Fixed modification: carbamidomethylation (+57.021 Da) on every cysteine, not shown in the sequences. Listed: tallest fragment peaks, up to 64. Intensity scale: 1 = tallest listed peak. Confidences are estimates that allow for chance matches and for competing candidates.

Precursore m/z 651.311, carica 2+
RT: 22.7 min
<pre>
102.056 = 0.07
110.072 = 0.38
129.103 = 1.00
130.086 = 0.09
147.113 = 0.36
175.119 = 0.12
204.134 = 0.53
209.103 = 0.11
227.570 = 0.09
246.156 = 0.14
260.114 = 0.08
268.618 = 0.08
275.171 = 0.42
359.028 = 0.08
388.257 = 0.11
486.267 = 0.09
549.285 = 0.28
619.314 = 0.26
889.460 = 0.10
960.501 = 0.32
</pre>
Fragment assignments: 147.113 [y1]; 204.134 [y2]; 275.171 [y3]; 388.257 [y4]; 889.460 [y9]; 960.501 [y10]; 549.285 [y11++]; 129.103 [y1-H2O]; 130.086 [y1-NH3]; 619.314 [precursor-CH4SO++]; 209.103 [int HA]; 102.056 [E immonium]; 110.072 [H immonium]
Candidates:
1) GM[Oxidation]HAETAAELAGK [99%]
Mods: oxidation on M2
Elemental formula: C53H88N16O20S
Share of listed intensity explained: 86%
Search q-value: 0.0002
Source protein: UDP-N-acetylmuramoyl-tripeptide--D-alanyl-D-alanine ligase (murF, A1AZK5)
Protein's organism: Paracoccus denitrificans
Order not fixed by the main ion series: G1-M2, E5-E9

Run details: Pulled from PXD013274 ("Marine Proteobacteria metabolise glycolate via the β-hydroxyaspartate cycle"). Source species: Paracoccus denitrificans PD1222. Mid-exponential cells in minimal medium with succinate or glycolate; SDS lysis with heat and sonication, TCEP reduction, iodoacetamide alkylation, SP3 cleanup, trypsin digestion, C18 desalting; LC-MS/MS on Q Exactive. Recorded for this sample: strain: PD1222; material: cells; time: mid-exponential phase; extract: SDS lysate, tryptic peptides (SP3). The digesting enzyme was trypsin. The instrument used was Q Exactive.